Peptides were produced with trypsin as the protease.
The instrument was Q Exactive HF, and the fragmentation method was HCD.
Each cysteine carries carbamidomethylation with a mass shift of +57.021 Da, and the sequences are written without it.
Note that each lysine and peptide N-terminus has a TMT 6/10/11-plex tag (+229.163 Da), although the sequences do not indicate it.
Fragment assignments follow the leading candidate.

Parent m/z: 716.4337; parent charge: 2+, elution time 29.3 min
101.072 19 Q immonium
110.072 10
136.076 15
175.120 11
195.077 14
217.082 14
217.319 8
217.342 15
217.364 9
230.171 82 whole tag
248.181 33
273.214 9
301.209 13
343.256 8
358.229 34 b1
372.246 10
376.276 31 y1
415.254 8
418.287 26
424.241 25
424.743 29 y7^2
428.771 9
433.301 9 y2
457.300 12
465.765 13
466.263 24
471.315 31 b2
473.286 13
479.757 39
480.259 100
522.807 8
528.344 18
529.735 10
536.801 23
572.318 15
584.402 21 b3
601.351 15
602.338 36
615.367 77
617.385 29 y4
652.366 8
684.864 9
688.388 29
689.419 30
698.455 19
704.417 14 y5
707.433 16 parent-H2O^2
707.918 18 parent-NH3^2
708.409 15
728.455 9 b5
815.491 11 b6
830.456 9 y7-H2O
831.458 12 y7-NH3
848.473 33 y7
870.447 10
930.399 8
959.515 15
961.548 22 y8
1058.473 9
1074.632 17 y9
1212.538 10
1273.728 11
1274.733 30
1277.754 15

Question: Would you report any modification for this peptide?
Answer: Negative.

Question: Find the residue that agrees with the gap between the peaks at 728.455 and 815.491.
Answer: Gap of 87.036 observed, consistent with residue mass 87.032 for serine (S).

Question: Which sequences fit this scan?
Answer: QLLGSSPSGK, almost certain, 99%

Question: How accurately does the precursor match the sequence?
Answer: Against the calculated m/z of 716.4322, the error is +2.1 ppm.